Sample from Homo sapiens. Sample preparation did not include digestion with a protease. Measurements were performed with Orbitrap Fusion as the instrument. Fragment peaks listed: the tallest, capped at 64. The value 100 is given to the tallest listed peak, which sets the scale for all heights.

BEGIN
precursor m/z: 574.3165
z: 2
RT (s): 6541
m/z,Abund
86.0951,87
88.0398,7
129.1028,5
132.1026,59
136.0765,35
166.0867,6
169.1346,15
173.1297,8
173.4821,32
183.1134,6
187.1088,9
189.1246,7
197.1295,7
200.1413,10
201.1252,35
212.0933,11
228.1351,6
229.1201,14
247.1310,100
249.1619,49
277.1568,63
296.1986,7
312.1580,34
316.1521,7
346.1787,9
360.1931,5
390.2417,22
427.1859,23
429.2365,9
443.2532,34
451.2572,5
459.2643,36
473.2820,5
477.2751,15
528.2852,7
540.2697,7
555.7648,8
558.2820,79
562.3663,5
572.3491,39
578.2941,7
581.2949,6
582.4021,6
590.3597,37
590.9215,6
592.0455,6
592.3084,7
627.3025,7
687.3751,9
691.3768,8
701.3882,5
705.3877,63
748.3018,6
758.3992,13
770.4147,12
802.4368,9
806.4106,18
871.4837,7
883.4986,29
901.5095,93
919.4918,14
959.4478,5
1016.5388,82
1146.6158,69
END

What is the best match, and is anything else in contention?
YLISIDPVDL
Conf.: 0.99
Alternatives: -

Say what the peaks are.
132.1026 y(1), 247.1310 y(2), 443.2532 y(4), 558.2820 y(5), 758.3992 y(7), 871.4837 y(8), 277.1568 b(2), 390.2417 b(3), 477.2751 b(4), 590.3597 b(5), 705.3877 b(6), 802.4368 b(7), 901.5095 b(8), 1016.5388 b(9), 229.1201 y(2)-H2O, 540.2697 y(5)-H2O, 459.2643 b(4)-H2O, 572.3491 b(5)-H2O, 687.3751 b(6)-H2O, 883.4986 b(8)-H2O, 249.1619 a(2), 562.3663 a(5), 169.1346 int(PV-CO), 173.1297 int(IS-CO), 183.1134 int(IS-H2O), 197.1295 int(PV), 201.1252 int(IS), 312.1580 int(DPV), 316.1521 int(SID), 427.1859 int(DPVD), 429.2365 int(ISID), 86.0951 immonium L/I, 88.0398 immonium D, 136.0765 immonium Y

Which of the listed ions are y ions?
y1, y2, y4, y5, y7 and y8.

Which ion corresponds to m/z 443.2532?
mz=443.2532; ion=y(4); description=the last 4 residues (PVDL), charge 1+

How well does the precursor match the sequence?
Calculation gives m/z 574.3159, hence an error of +1.0 ppm.